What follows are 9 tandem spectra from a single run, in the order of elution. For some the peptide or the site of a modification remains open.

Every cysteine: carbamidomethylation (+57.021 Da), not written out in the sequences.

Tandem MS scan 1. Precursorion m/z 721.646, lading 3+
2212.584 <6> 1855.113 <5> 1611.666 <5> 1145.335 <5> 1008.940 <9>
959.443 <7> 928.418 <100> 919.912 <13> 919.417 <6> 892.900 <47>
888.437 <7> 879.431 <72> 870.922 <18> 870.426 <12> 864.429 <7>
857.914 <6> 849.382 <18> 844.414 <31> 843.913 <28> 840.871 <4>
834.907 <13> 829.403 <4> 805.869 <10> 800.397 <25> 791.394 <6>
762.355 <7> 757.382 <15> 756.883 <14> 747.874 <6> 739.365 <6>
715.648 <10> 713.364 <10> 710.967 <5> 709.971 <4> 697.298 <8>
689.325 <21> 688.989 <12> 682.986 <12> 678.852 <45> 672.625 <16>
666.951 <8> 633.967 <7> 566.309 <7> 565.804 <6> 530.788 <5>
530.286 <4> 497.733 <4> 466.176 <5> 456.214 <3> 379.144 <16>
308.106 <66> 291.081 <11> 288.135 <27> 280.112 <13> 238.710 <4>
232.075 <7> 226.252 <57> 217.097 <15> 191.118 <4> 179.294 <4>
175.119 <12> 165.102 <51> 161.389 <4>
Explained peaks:
175.119,y1
530.286,y9++
565.804,y10++
678.852,y12++
762.355,y13++
805.869,y14++
849.382,y15++
892.900,y16++
928.418,y17++
672.625,y18+++
308.106,b2
379.144,b3
466.176,b4
713.364,y13-H3PO4++
756.883,y14-H3PO4++
800.397,y15-H3PO4++
840.871,y15-NH3++
843.913,y16-H3PO4++
879.431,y17-H3PO4++
919.417,y17-H2O++
919.912,y17-NH3++
959.443,y18-H3PO4++
280.112,a2
688.989,prec-H3PO4+++
715.648,prec-H2O+++
232.075,internal CA
530.788,y9++ iso1
566.309,y10++ iso1
689.325,prec-H3PO4+++ iso1
757.382,y14-H3PO4++ iso1
844.414,y16-H3PO4++ iso1
Peptide call: FCASSSS(ph)PEASSSQRPNKR (99%)
Modifications: phosphorylation on S7
Order not shown by the fragments: P8-E9, S11-K18

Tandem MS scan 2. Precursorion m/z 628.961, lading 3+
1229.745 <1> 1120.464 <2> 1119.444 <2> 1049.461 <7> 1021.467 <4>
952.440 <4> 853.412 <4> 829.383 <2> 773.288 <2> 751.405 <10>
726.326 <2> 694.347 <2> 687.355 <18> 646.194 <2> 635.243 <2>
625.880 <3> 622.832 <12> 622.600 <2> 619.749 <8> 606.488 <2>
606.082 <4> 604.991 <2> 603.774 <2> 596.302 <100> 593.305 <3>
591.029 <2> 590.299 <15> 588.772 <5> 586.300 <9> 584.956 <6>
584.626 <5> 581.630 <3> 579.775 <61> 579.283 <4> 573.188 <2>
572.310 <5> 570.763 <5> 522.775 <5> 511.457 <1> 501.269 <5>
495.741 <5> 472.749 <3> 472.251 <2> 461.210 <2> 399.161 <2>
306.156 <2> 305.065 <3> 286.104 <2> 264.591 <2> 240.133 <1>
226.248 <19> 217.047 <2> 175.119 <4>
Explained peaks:
175.119,y1
472.251,y8++
522.775,y9++
572.310,y10++
622.832,y11++
687.355,y12++
751.405,y13++
501.269,y13+++
286.104,b3-H3PO4
596.302,prec-H3PO4+++
472.749,y8++ iso1
Peptide call: S(ph)SEKETVTPTSERPTR (60%); or SS(ph)EKETVTPTSERPTR (30%)
The doubt is over which residue is modified.

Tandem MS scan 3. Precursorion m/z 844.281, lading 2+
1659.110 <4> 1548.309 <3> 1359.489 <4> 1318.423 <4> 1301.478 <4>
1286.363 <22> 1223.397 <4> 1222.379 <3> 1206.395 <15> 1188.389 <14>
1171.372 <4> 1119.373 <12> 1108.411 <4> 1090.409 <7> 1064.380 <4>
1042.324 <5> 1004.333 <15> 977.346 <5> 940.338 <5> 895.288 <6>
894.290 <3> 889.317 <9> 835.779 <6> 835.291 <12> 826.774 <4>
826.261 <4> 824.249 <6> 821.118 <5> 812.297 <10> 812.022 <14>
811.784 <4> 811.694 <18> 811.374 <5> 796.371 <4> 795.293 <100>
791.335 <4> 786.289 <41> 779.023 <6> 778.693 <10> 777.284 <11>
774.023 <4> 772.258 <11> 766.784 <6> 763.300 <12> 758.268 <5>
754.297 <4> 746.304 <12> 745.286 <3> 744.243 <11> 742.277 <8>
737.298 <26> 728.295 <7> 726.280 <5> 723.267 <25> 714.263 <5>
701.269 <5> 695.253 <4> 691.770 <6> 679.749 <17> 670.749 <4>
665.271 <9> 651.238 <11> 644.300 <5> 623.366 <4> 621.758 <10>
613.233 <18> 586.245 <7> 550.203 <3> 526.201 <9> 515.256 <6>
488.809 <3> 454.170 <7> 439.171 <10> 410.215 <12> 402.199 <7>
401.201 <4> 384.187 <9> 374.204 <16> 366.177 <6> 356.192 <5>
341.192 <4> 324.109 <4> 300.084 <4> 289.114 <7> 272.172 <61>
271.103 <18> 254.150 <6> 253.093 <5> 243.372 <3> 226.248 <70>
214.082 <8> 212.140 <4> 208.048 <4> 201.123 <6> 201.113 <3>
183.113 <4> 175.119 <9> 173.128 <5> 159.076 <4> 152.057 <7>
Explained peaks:
175.119,y1
272.172,y2
439.171,y3
526.201,y4
613.233,y5
742.277,y6
889.317,y7
1004.333,y8
1119.373,y9
1286.363,y10
772.258,y13++
289.114,b4
402.199,b5
341.192,y3-H3PO4
515.256,y5-H3PO4
644.300,y6-H3PO4
791.335,y7-H3PO4
940.338,y8-CH4SO
1188.389,y10-H3PO4
1301.478,y11-H3PO4
651.238,y11-H3PO4++
679.749,y12-H3PO4++
723.267,y13-H3PO4++
766.784,y14-H3PO4++
214.082,b3-H2O
271.103,b4-H2O
384.187,b5-H2O
586.245,b7-H3PO4
701.269,b8-H3PO4
977.346,b10-H3PO4
1064.380,b11-H3PO4
1318.423,b13-H3PO4
374.204,a5
795.293,prec-H3PO4++
835.779,prec-NH3++
Peptide call: GSSGIS(ph)DDM(ox)ESSS(ph)PR (99%)
Modifications: phosphorylation on S6, oxidation on M9 and phosphorylation on S13
Order not shown by the fragments: G1-S2, S3-G4

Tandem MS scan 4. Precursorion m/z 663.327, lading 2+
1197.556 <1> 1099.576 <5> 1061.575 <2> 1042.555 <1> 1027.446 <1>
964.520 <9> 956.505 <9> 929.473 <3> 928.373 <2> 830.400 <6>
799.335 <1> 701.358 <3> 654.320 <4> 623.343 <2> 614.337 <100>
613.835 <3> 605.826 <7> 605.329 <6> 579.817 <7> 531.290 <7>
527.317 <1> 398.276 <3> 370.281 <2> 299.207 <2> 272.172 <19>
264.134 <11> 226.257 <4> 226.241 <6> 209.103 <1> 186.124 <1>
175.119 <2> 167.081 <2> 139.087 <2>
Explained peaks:
175.119,y1
272.172,y2
799.335,y7
928.373,y8
1027.446,y9
1197.556,y11
186.124,b2
299.207,b3
398.276,b4
527.317,b5
701.358,y7-H3PO4
830.400,y8-H3PO4
929.473,y9-H3PO4
1042.555,y10-H3PO4
1099.576,y11-H3PO4
956.505,b10-H3PO4
370.281,a4
614.337,prec-H3PO4++
654.320,prec-H2O++
Peptide call: KGLVESSSVS(ph)PR (70%); or KGLVESSS(ph)VSPR (15%); or KGLVES(ph)SSVSPR (10%); or KGLVESS(ph)SVSPR (5%)
The doubt is over which residue is modified.

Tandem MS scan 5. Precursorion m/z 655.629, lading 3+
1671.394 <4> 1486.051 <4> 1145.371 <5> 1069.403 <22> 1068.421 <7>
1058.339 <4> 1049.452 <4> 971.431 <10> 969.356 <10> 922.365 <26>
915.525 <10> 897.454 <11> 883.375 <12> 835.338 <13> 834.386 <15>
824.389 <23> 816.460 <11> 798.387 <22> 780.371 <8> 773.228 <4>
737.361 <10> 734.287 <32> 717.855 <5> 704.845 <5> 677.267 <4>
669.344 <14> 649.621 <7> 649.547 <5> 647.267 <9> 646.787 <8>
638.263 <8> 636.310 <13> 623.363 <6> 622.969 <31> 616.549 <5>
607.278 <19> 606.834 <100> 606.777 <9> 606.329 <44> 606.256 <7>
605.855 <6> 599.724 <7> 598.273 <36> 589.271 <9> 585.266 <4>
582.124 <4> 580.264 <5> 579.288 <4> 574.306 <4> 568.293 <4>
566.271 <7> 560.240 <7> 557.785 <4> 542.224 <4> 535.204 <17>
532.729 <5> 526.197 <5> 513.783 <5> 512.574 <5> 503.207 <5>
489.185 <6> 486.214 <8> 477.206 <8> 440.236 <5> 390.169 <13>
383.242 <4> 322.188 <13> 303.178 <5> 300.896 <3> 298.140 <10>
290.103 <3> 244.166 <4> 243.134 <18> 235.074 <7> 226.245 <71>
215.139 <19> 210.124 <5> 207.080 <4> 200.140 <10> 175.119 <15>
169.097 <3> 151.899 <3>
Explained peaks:
175.119,y1
303.178,y2
440.236,y3
568.293,y4
669.344,y5
798.387,y6
897.454,y7
883.375,y15++
200.140,b2
969.356,b9
1068.421,b10
780.371,y6-H2O
704.845,y12-H3PO4++
834.386,y15-H3PO4++
526.197,b10-NH3++
622.969,prec-H3PO4+++
649.621,prec-H2O+++
Peptide call: AKGSDS(ph)VEDVVETQHQR (90%); or AKGS(ph)DSVEDVVETQHQR (10%)
The doubt is over which residue is modified.
Modifications: phosphorylation on S6
Order not shown by the fragments: A1-K2, G3-D9

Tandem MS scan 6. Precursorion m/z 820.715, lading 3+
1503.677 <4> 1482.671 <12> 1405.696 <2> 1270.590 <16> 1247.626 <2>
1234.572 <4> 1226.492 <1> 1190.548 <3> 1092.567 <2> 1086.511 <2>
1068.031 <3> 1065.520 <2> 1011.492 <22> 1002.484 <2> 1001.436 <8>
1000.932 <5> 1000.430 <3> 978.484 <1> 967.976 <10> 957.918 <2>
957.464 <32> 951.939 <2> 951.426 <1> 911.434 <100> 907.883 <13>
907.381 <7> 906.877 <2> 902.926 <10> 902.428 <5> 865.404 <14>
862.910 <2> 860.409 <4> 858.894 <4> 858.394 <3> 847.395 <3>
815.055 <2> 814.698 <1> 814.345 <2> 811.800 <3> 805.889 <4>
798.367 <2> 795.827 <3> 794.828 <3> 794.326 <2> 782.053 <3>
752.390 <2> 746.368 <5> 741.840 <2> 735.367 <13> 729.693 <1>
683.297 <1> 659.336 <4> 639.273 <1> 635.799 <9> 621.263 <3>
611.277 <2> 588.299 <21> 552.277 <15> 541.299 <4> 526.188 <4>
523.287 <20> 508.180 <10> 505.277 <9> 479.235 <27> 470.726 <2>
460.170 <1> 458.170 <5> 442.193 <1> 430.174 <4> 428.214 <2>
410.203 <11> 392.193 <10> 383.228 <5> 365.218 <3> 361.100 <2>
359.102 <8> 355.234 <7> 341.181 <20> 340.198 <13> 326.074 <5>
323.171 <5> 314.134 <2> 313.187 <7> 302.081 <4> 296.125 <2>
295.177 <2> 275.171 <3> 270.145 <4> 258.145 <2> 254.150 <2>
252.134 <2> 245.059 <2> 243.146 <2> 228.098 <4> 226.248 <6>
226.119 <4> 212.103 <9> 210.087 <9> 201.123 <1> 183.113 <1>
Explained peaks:
275.171,y2
588.299,y5
659.336,y6
746.368,y7
860.409,y8
957.464,y9
479.235,y9++
1086.511,y10
1270.590,y12
635.799,y12++
1482.671,y14
741.840,y14++
805.889,y15++
862.910,y16++
911.434,y17++
967.976,y18++
1011.492,y19++
1068.031,y20++
326.074,b3
526.188,b5
639.273,b6
1190.548,b11
1503.677,b14
258.145,y2-NH3
470.726,y9-NH3++
902.428,y17-H2O++
902.926,y17-NH3++
1002.484,y19-H2O++
228.098,b3-H3PO4
341.181,b4-H3PO4
428.214,b5-H3PO4
508.180,b5-H2O
541.299,b6-H3PO4
621.263,b6-H2O
752.390,b8-H3PO4
1092.567,b11-H3PO4
1405.696,b14-H3PO4
611.277,a6
183.113,internal SI-H2O
201.123,internal SI
212.103,internal PN
243.146,internal NK
296.125,internal PSE-H2O
314.134,internal PSE
340.198,internal PNK
442.193,internal PSEQ
552.277,internal PNKPD
Peptide call: AS(ph)SISIPNKPDPSEPNSAPSEQK (50%); or ASS(ph)ISIPNKPDPSEPNSAPSEQK (50%)
The doubt is over which residue is modified.
Protein's organism: Arabidopsis thaliana

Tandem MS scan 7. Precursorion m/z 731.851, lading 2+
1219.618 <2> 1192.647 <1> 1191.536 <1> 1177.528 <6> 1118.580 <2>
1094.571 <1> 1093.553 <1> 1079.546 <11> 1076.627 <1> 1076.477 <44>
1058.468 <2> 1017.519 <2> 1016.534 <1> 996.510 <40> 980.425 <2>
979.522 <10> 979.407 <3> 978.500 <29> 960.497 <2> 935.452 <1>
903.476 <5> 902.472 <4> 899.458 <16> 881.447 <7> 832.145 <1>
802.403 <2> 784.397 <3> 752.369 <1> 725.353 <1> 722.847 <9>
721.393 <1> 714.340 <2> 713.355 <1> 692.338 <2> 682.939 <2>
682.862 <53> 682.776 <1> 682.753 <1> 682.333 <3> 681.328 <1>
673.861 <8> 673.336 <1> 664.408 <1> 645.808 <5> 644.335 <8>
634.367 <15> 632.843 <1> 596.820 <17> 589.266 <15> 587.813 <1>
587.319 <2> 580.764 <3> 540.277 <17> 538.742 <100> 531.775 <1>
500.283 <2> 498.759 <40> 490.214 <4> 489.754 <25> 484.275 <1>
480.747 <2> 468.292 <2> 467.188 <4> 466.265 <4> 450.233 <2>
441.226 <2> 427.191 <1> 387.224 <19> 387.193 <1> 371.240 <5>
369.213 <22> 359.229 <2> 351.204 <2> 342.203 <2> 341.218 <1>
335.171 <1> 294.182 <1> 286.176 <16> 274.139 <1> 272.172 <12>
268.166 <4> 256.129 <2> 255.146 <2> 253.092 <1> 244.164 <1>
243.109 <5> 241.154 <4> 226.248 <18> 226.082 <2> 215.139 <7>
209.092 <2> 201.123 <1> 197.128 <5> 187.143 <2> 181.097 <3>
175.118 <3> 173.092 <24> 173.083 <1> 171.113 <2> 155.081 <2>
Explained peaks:
175.118,y1
272.172,y2
371.240,y3
500.283,y4
587.319,y5
644.335,y6
490.214,y9++
1076.477,y10
538.742,y10++
1177.528,y11
589.266,y11++
645.808,y12++
681.328,y13++
173.092,b2
286.176,b3
387.224,b4
484.275,b5
1191.536,b12
255.146,y2-NH3
713.355,y7-H3PO4
784.397,y8-H3PO4
881.447,y9-H3PO4
441.226,y9-H3PO4++
978.500,y10-H3PO4
1058.468,y10-H2O
489.754,y10-H3PO4++
1079.546,y11-H3PO4
540.277,y11-H3PO4++
596.820,y12-H3PO4++
155.081,b2-H2O
268.166,b3-H2O
369.213,b4-H2O
466.265,b5-H2O
721.393,b8-H3PO4
1093.553,b12-H3PO4
359.229,a4
682.862,prec-H3PO4++
722.847,prec-H2O++
187.143,internal LT-CO
197.128,internal VP
215.139,internal LT
Peptide call: TALTPPAS(ph)GSEVPR (98%)
Modifications: phosphorylation on S8
Order not shown by the fragments: P6-S8

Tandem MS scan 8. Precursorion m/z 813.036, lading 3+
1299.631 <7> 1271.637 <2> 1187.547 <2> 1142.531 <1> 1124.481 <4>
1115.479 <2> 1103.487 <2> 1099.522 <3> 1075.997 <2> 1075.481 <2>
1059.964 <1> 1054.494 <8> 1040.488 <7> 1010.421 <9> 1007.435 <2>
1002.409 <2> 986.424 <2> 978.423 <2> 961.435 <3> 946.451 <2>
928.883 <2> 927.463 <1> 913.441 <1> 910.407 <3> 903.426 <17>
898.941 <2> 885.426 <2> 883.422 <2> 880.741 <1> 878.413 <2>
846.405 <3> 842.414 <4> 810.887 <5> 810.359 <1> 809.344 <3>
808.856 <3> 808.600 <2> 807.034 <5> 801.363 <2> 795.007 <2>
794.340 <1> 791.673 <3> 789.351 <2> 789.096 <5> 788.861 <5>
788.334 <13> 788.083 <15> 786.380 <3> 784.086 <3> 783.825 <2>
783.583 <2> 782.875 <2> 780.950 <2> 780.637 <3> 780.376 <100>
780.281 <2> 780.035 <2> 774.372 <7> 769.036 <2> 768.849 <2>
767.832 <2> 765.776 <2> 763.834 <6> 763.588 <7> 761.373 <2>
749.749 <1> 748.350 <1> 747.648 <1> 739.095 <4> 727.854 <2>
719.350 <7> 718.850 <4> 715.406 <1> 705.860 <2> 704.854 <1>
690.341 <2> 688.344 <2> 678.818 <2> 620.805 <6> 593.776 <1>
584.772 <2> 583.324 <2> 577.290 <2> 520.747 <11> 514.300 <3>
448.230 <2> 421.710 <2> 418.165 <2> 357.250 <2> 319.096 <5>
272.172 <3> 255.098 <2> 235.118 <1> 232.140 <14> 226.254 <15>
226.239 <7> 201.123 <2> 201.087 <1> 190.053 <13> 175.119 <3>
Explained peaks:
175.119,y1
232.140,y2
688.344,y7
846.405,y9
903.426,y10
1040.488,y11
520.747,y11++
577.290,y12++
620.805,y13++
727.854,y15++
448.230,b4
719.350,b7
767.832,b14++
1103.487,b22++
810.887,y17-H3PO4++
946.451,y20-H3PO4++
986.424,y20-H2O++
1059.964,y21-H2O++
885.426,b9-H3PO4
1099.522,b11-H3PO4
593.776,b12-H3PO4++
1299.631,b13-H3PO4
718.850,b14-H3PO4++
782.875,b16-H3PO4++
883.422,b18-H3PO4++
1054.494,b22-H3PO4++
780.376,prec-H3PO4+++
807.034,prec-H2O+++
201.123,internal SL
Peptide call: RSGFPSSPS(ph)VDSLHGASNGVADGR (98%)
Modifications: phosphorylation on S9
Order not shown by the fragments: R1-F4, P5-S7, P8-S9, V10-D11, A16-S17, N18-D22

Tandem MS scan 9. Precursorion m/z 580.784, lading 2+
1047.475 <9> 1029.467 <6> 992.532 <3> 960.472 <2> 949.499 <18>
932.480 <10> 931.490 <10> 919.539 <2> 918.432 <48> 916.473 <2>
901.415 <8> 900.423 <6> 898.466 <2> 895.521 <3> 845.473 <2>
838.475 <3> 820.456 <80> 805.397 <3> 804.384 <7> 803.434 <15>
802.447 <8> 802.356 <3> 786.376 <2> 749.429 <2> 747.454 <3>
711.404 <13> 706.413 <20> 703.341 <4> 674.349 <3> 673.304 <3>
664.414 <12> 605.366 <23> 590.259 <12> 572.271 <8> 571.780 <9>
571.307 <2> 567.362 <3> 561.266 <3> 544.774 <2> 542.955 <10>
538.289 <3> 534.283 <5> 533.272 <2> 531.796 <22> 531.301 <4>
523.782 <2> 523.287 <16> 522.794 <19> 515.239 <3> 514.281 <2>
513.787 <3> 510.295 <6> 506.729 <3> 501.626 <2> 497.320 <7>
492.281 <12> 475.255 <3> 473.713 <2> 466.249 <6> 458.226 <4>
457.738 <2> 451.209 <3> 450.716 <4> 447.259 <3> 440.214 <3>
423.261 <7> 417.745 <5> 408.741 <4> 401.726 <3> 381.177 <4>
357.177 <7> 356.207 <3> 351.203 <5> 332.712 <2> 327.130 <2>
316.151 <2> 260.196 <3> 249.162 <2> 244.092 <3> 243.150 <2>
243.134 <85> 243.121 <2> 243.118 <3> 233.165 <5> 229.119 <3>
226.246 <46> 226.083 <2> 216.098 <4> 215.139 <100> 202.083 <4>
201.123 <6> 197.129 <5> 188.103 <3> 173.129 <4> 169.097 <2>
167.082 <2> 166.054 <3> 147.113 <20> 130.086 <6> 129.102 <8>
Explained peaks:
147.113,y1
260.196,y2
423.261,y3
590.259,y4
703.341,y5
804.384,y6
918.432,y7
1047.475,y8
243.134,b2
357.177,b3
458.226,b4
571.307,b5
129.102,y1-H2O
130.086,y1-NH3
492.281,y4-H3PO4
605.366,y5-H3PO4
706.413,y6-H3PO4
786.376,y6-H2O
820.456,y7-H3PO4
900.423,y7-H2O
901.415,y7-NH3
450.716,y7-H2O++
451.209,y7-NH3++
949.499,y8-H3PO4
1029.467,y8-H2O
475.255,y8-H3PO4++
515.239,y8-H2O++
440.214,b4-H2O
916.473,b8-H3PO4
215.139,a2
531.796,prec-H3PO4++
571.780,prec-H2O++
572.271,prec-NH3++
188.103,internal NT-CO
216.098,internal NT
226.083,internal EN-H2O
244.092,internal EN
Peptide call: LENTIS(ph)YIK (99%)
Modifications: phosphorylation on S6
Protein's organism: Arabidopsis thaliana
Order not shown by the fragments: none

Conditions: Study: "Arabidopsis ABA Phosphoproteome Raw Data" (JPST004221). The origin of the sample is Arabidopsis thaliana. The study tracks how the Arabidopsis phosphoproteome responds to abscisic acid over time in shoots and roots. Two-week-old wild-type Col-0 seedlings were treated with 50 µM ABA for 0, 15, 30 and 90 min, with three independent biological replicates per condition. Conditions of this sample: strain: Col-0; genotype: wild type; material: root; treatment: abscisic acid (ABA); dose: 50 µM; time: 0 min; extract: phosphopeptide enrichment (HAMMOC). Digestion of the proteins employed trypsin. Precursors were fragmented using HCD; instrument: Q Exactive.